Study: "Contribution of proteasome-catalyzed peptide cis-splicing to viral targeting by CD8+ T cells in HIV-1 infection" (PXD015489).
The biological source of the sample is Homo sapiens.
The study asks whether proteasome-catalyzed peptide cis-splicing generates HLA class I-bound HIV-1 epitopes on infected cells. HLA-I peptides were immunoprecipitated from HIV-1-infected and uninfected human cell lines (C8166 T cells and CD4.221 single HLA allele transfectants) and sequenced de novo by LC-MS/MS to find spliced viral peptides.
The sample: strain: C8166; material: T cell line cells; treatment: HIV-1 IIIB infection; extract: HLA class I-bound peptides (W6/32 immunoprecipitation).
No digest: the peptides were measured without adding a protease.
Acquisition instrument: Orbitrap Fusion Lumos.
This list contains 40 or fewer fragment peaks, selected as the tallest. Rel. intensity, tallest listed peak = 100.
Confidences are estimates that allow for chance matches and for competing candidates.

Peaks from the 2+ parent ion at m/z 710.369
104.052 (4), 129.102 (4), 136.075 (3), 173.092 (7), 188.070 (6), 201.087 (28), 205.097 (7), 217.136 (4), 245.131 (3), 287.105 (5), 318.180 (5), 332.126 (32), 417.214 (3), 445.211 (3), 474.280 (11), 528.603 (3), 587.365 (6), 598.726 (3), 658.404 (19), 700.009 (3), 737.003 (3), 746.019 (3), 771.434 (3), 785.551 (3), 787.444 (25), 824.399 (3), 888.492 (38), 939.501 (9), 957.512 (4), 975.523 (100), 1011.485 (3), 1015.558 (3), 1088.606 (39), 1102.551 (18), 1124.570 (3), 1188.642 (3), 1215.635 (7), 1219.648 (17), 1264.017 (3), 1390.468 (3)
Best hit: AEMLSTEALRLW
P(correct): 99%
Calculated monoisotopic mass: 1418.7228 Da
Share of listed intensity explained: 85%
Cleavages seen: 10 of 11
Source protein: RNA polymerase II-associated protein 1 (RPAP1, Q9BWH6)
Order taken from the database: A1-E2
Identified fragments:
m/z 104.052: imm(M)
m/z 173.092: a_2
m/z 201.087: b_2
m/z 205.097: y_1
m/z 217.136: internal ML-CO
m/z 245.131: internal ML
m/z 318.180: y_2
m/z 332.126: b_3
m/z 417.214: a_4
m/z 445.211: b_4
m/z 474.280: y_3
m/z 587.365: y_4
m/z 658.404: y_5
m/z 787.444: y_6
m/z 888.492: y_7
m/z 957.512: y_8-H2O
m/z 975.523: y_8
m/z 1088.606: y_9
m/z 1102.551: b_10
m/z 1215.635: b_11
m/z 1219.648: y_10